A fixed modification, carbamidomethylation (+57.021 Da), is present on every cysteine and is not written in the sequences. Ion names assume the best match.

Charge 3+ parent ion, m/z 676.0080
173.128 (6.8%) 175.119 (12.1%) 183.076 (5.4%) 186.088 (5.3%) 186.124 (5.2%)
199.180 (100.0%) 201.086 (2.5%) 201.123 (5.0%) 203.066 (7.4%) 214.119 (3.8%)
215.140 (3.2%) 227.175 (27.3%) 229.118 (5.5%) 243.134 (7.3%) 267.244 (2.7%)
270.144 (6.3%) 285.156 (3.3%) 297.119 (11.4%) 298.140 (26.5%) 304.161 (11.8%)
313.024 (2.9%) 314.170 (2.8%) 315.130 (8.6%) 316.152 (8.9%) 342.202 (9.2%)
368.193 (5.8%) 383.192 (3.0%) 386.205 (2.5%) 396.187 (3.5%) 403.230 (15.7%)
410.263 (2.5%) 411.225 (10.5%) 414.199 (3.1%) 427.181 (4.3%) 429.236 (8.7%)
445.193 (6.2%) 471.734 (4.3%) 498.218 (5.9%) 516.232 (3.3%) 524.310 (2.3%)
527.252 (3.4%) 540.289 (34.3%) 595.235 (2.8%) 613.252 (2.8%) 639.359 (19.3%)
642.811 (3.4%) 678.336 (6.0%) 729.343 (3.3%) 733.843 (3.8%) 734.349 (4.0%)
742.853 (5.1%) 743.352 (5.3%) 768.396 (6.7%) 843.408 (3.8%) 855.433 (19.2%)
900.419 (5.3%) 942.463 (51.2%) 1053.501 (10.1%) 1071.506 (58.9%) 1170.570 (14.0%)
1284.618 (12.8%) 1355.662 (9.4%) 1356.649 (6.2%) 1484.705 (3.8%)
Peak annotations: 173.128 is int. SI-CO, 175.119 is y1, 183.076 is int. EA-H2O, 186.088 is int. AN, 186.124 is int. NV-CO, 199.180 is a2, 201.086 is int. EA, 201.123 is int. SI, 203.066 is int. DS, 214.119 is int. NV, 215.140 is int. IE-CO, 227.175 is b2, 229.118 is int. ID, 243.134 is int. IE, 285.156 is int. ANV, 297.119 is int. EAN-H2O, 298.140 is int. IDS-H2O, 304.161 is y2, 314.170 is int. IEA, 315.130 is int. EAN, 316.152 is int. IDS, 342.202 is b3, 386.205 is y3-NH3, 403.230 is y3, 411.225 is b4-H2O, 414.199 is int. EANV, 429.236 is b4, 445.193 is int. DSIE, 471.734 is y8^2, 524.310 is b5-H2O, 527.252 is y9-H2O^2, 540.289 is y4, 639.359 is y5, 642.811 is y11^2, 678.336 is y12^2, 733.843 is y13-H2O^2, 734.349 is y13-H2O^2 isotope, 742.853 is y13^2, 743.352 is y13^2 isotope, 768.396 is y6, 855.433 is y7, 900.419 is y16^2, 942.463 is y8, 1053.501 is y9-H2O, 1071.506 is y9, 1170.570 is y10, 1284.618 is y11, 1355.662 is y12, 1484.705 is y13
Candidate sequences:
  LIDSIEANVESSEVHVER, confident
Monoisotopic mass: 2025.0015 Da | Share of listed intensity explained: 91% | Backbone bonds with an ion: 16 of 17 | Protein's organism: Homo sapiens | Measured neutral mass: 2025.002 Da | Residues the ladder does not order: none

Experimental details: Organism(s): Homo sapiens. Fragment ions were generated by HCD.